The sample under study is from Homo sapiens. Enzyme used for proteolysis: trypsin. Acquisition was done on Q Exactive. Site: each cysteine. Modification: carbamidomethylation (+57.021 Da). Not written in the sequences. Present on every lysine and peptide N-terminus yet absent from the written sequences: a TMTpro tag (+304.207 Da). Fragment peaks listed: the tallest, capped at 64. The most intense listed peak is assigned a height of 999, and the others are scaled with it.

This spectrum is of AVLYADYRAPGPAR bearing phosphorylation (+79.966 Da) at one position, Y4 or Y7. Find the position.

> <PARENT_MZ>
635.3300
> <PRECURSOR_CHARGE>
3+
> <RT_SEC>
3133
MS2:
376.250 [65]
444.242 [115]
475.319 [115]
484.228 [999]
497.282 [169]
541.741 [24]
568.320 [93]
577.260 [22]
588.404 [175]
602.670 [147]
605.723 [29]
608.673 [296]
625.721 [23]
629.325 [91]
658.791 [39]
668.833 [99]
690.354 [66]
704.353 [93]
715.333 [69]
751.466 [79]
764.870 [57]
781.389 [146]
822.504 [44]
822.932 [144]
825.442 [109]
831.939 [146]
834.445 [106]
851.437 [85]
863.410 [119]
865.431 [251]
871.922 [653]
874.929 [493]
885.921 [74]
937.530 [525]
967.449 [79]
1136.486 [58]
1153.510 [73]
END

The site is Y7, and the peptide is written AVLYADY[Phospho]RAPGPAR. Ion evidence (y8^2 at 484.228, b4 at 751.466 and b6 at 937.530) fits Y7, not Y4.

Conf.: near certain
Assignments: {"484.23": "y8^2", "937.53": "b6", "865.43": "b13^2", "588.40": "b3", "497.28": "y5", "602.67": "precursor-H3PO4^3", "781.39": "b11^2", "475.32": "b2", "668.83": "b8^2", "568.32": "y6", "704.35": "b9^2", "629.33": "precursor-H2O^3", "751.47": "b4", "967.45": "y8", "1153.51": "y10", "715.33": "y12^2", "376.25": "b1", "1136.49": "y10-NH3", "764.87": "y13^2", "822.50": "b5", "658.79": "y11^2", "541.74": "y9^2", "577.26": "y10^2"}